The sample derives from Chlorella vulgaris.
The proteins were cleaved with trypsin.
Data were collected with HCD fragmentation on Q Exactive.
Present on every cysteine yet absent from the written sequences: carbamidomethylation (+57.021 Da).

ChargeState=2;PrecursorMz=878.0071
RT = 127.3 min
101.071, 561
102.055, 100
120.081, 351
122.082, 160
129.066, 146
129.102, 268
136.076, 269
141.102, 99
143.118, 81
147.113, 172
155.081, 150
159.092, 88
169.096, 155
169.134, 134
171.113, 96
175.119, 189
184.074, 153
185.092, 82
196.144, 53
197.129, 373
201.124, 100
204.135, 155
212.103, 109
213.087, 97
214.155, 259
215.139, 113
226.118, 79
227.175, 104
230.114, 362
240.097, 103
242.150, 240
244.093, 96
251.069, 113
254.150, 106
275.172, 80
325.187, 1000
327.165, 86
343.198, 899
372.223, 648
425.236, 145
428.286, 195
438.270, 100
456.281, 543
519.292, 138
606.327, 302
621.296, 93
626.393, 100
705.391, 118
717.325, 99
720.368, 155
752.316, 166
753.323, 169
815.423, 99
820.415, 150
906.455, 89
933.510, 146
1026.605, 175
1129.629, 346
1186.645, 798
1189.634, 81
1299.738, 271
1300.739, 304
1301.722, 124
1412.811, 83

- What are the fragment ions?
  [(147.113, "y1 +K"), (204.135, "y2 +G"), (275.172, "y3 +A"), (372.223, "y4 +P"), (519.292, "y5 +F"), (606.327, "y6 +S"), (705.391, "y7 +V"), (820.415, "y8 +D"), (933.510, "y9 +L"), (1129.629, "y11 +PV"), (1186.645, "y12 +G"), (1299.738, "y13 +I"), (1412.811, "y14 +I"), (215.139, "b2 +IT"), (343.198, "b3 +Q"), (456.281, "b4 +I"), (626.393, "b6 +IG"), (129.102, "y1-18"), (197.129, "b2-18"), (325.187, "b3-18"), (438.270, "b4-18"), (428.286, "a4"), (129.066, "int(AG)"), (141.102, "int(PA-28)"), (143.118, "int(IG-28)"), (155.081, "int(GP)"), (169.096, "int(PA)"), (171.113, "int(IG)"), (212.103, "int(TQ-18)"), (214.155, "int(QI-28)"), (226.118, "int(PAG)"), (227.175, "int(II)"), (230.114, "int(TQ)"), (242.150, "int(QI)"), (254.150, "int(GPV)"), (425.236, "int(PVLD)"), (101.071, "Q immonium"), (120.081, "F immonium"), (1300.739, "y13 isotope")]

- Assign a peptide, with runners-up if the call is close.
  ITQIIGPVLDVSFPAGK
Match probability: 0.99

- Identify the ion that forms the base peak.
  The signal at m/z 325.187 corresponds to b3-18, namely the first 3 residues (ITQ), charge 1+ after loss of water.

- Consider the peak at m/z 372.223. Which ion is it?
  m/z 372.223 represents y4, namely the last 4 residues (PAGK), charge 1+.

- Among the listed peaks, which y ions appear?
  y1, y2, y3, y4, y5, y6, y7, y8, y9, y11, y12, y13 and y14.